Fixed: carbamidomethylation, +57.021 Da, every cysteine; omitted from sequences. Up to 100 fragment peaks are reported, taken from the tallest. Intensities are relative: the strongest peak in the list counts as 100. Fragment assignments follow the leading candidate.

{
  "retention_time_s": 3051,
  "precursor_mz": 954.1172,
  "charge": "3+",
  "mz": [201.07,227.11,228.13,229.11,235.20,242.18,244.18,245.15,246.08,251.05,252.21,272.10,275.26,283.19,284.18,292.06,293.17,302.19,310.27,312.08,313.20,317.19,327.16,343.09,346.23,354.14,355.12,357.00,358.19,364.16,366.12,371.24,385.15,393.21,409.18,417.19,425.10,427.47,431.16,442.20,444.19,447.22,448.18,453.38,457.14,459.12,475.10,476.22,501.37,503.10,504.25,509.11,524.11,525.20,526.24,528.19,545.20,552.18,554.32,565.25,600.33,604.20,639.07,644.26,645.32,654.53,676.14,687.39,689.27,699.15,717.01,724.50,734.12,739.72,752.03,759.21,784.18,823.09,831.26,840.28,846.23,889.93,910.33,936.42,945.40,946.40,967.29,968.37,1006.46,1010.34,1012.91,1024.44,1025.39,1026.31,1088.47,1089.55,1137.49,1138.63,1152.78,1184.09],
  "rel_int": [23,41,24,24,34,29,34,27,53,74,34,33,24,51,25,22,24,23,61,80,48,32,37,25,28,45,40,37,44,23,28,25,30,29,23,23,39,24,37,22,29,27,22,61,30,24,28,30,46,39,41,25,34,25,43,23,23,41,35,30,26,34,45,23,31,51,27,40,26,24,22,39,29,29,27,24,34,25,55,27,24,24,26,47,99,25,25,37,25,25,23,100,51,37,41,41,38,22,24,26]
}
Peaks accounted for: y2 +YK = 310.27, y3 +V = 409.18, y4 +D = 524.11, y5 +D = 639.07, y8 +GTI = 910.33, y9 +G = 967.29, y10 +G = 1024.44, y11 +L = 1137.49, b3 +AVT = 272.10, b6 +PGQ = 554.32, b8 +AV = 724.50, y2-H2O = 292.06, y2-NH3 = 293.17, y10-H2O = 1006.46, a3 = 244.18, y10 M+1 = 1025.39, y11 M+1 = 1138.63
Match: AVTPGQAVVFYDGEECLGGGTIDDVYK (confidence 0.99)
Mods: only the fixed ones | Theoretical neutral mass: 2859.3273 Da | Mass error: +0.9 ppm | Backbone bonds with an ion: 11 of 26 | Neutral mass: 2859.330 Da | Residues whose order the peaks leave open: A1-T3, P4-Q6, A7-V8, V9-C16, G20-I22, Y26-K27

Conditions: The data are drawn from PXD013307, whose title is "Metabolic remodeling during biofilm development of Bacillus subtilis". The biological source of the sample is Bacillus subtilis subsp. subtilis NCIB 3610 = ATCC 6051 = DSM 10. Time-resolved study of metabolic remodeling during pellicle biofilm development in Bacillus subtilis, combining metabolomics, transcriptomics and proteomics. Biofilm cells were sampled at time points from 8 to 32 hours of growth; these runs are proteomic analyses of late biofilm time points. Sample details: strain: NCIB 3610; material: pellicle biofilm cells; time: 32 h. Cleavage enzyme: trypsin. Peptide fragmentation: HCD. The fragment scans are low resolution (about ±0.5 m/z).